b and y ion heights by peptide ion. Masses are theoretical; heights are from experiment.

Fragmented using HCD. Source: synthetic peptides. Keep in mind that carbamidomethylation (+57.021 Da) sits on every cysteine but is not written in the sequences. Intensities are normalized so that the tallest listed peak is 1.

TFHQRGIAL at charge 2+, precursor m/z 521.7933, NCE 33
132.1019|0.15 (y1+)
203.1390|0.12 (y2+)
249.1234|0.08 (b2+)
335.6746|0.03 (b5++)
364.1854|0.21 (b6++)
386.1823|0.13 (b3+)
397.7352|1.00 (y7++)
420.7274|0.20 (b7++)
456.2459|0.16 (b8++)
471.2694|0.13 (y8++)
529.3456|0.12 (y5+)
657.4042|0.43 (y6+)
727.3634|0.08 (b6+)
794.4631|0.73 (y7+)
840.4475|0.11 (b7+)
911.4846|0.05 (b8+)
941.5316|0.03 (y8+)

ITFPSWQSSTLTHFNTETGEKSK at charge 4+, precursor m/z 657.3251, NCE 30
147.1128|0.13 (y1+)
215.1390|0.48 (b2+)
234.1448|0.12 (y2+)
325.1794|0.10 (y6++)
362.2398|0.04 (y3+)
546.2922|0.12 (b5+)
548.3038|0.17 (y5+)
570.7802|0.06 (y10++)
632.3096|0.06 (y17+++)
639.3097|0.40 (y11++)
649.3515|0.35 (y6+)
689.8335|0.13 (y12++)
694.3360|0.13 (y18+++)
732.3715|0.06 (b6+)
746.3755|0.17 (y13++)
778.3941|0.06 (y7+)
796.8994|0.23 (y14++)
804.7204|0.62 (y21+++)
827.3958|0.10 (b22+++)
838.4030|0.06 (y22+++)
840.4154|0.35 (y15++)
879.4418|0.10 (y8+)
883.9314|1.00 (y16++)
947.9607|0.23 (y17++)
993.4847|0.15 (y9+)
1041.0004|0.19 (y18++)
1084.5164|0.23 (y19++)
1133.0427|0.15 (y20++)
1140.5531|0.13 (y10+)
1277.6121|0.06 (y11+)

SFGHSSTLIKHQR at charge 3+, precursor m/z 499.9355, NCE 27
220.6219|0.14 (y3++)
235.1077|0.11 (b2+)
284.6693|0.11 (y4++)
303.1775|0.08 (y2+)
341.2114|0.06 (y5++)
440.2365|0.31 (y3+)
491.7932|0.03 (y8++)
535.3093|0.36 (y9++)
568.3314|0.22 (y4+)
603.8387|0.19 (y10++)
632.3495|1.00 (y11++)
681.4155|0.08 (y5+)
705.8837|0.03 (y12++)
817.3839|0.14 (b8+)
930.4680|0.08 (b9+)

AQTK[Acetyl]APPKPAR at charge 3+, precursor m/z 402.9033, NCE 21
172.1080|0.02 (y3++)
200.1030|0.15 (b2+)
301.1506|0.01 (b3+)
333.2083|0.11 (y6++)
343.2088|0.08 (y3+)
368.7269|0.05 (y7++)
453.7796|0.10 (y8++)
504.3035|1.00 (y9++)
516.7955|0.01 (b10++)
568.3328|0.05 (y10++)
665.4093|0.09 (y6+)
736.4464|0.05 (y7+)

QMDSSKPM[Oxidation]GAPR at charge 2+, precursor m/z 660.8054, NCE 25
260.1064|0.12 (b2+)
272.1717|0.13 (y2+)
343.2088|0.06 (y3+)
375.1333|0.08 (b3+)
400.2303|0.06 (y4+)
462.1653|0.06 (b4+)
473.7424|0.22 (y9++)
531.2559|0.24 (y10++)
549.1973|0.06 (b5+)
596.7761|0.10 (y11++)
644.3185|1.00 (y6+)
677.2923|0.14 (b6+)
772.4134|0.13 (y7+)
859.4454|0.11 (y8+)
946.4775|0.21 (y9+)
1049.4391|0.06 (b10+)
1061.5044|0.36 (y10+)

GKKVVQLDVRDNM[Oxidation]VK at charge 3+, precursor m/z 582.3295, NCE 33
147.1128|0.23 (y1+)
186.1237|0.38 (b2+)
246.1812|0.09 (y2+)
314.2187|0.09 (b3+)
393.2166|0.02 (y3+)
413.2871|0.18 (b4+)
439.2317|1.00 (y7++)
507.2596|0.08 (y4+)
512.3555|0.06 (b5+)
553.2872|0.05 (y9++)
617.3165|0.20 (y10++)
619.8644|0.04 (b11++)
622.2865|0.02 (y5+)
640.4141|0.02 (b6+)
666.8506|0.59 (y11++)
676.8859|0.12 (b12++)
716.3848|0.61 (y12++)
750.4036|0.07 (b13++)
778.3876|0.05 (y6+)
780.4323|0.55 (y13++)
868.5251|0.18 (b8+)
877.4560|0.07 (y7+)
992.4830|0.08 (y8+)
1105.5670|0.08 (y9+)
1233.6256|0.05 (y10+)

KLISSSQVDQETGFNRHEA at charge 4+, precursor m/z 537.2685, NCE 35
219.0975|0.04 (y2+)
242.1863|0.14 (b2+)
308.6869|0.01 (b6++)
313.6539|0.02 (y5++)
355.2704|0.42 (b3+)
356.1565|0.15 (y3+)
372.7162|0.03 (b7++)
387.1881|0.05 (y6++)
415.6988|0.16 (y7++)
422.2504|0.02 (b8++)
435.1936|0.02 (y11+++)
442.3024|0.19 (b4+)
466.2227|0.39 (y8++)
468.2164|0.03 (y12+++)
479.7638|0.02 (b9++)
512.2576|0.09 (y4+)
529.3344|0.22 (b5+)
530.7440|0.28 (y9++)
594.7733|0.32 (y10++)
616.3665|0.25 (b6+)
626.3005|0.18 (y5+)
652.2867|1.00 (y11++)
687.3490|0.03 (b13++)
701.8209|0.37 (y12++)
744.4250|0.45 (b7+)
765.8502|0.04 (y13++)
773.3689|0.08 (y6+)
830.3904|0.30 (y7+)
843.4935|0.03 (b8+)
931.4380|0.28 (y8+)
1060.4806|0.12 (y9+)

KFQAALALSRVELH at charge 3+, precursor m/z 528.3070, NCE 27
156.0768|0.67 (y1+)
269.1608|0.22 (y2+)
554.8273|0.11 (y10++)
590.3458|0.33 (y11++)
654.3751|0.56 (y12++)
657.8801|0.56 (b12++)
714.4221|0.56 (b13++)
727.9094|1.00 (y13++)

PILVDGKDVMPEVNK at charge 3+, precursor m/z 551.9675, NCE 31
147.1128|0.20 (y1+)
211.1441|0.72 (b2+)
261.1557|0.31 (y2+)
293.6634|0.16 (y5++)
324.2282|0.30 (b3+)
359.1836|0.02 (y6++)
360.2242|0.17 (y3+)
362.2236|0.01 (b7++)
419.7371|0.19 (b8++)
423.2966|0.07 (b4+)
469.2713|0.10 (b9++)
489.2667|0.08 (y4+)
530.2788|0.04 (y9++)
534.7916|0.05 (b10++)
538.3235|0.12 (b5+)
558.7896|0.21 (y10++)
583.3179|0.02 (b11++)
586.3195|1.00 (y5+)
616.3030|0.23 (y11++)
647.8392|0.03 (b12++)
665.8372|0.25 (y12++)
697.3734|0.02 (b13++)
717.3600|0.26 (y6+)
722.3792|0.75 (y13++)
778.9213|0.17 (y14++)
816.4284|0.11 (y7+)
838.4669|0.05 (b8+)
931.4553|0.18 (y8+)
937.5353|0.07 (b9+)
1059.5503|0.01 (y9+)
1068.5758|0.03 (b10+)
1116.5718|0.02 (y10+)
1231.5988|0.06 (y11+)

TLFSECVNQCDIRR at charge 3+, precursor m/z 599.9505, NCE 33
175.1190|0.06 (y1+)
215.1390|0.19 (b2+)
444.3041|0.06 (y3+)
481.2353|0.02 (y7++)
530.7695|0.03 (y8++)
610.7848|0.13 (y9++)
675.3061|0.12 (y10++)
718.8221|0.43 (y11++)
792.3563|1.00 (y12++)
848.8983|0.03 (y13++)

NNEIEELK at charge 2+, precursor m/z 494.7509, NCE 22
147.1128|0.22 (y1+)
229.0931|0.66 (b2+)
260.1969|0.27 (y2+)
358.1357|0.41 (b3+)
389.2395|0.20 (y3+)
437.7295|0.21 (y7++)
471.2198|0.10 (b4+)
518.2820|0.75 (y4+)
600.2624|0.05 (b5+)
631.3661|0.93 (y5+)
729.3050|0.06 (b6+)
760.4087|1.00 (y6+)
842.3890|0.04 (b7+)
874.4517|0.15 (y7+)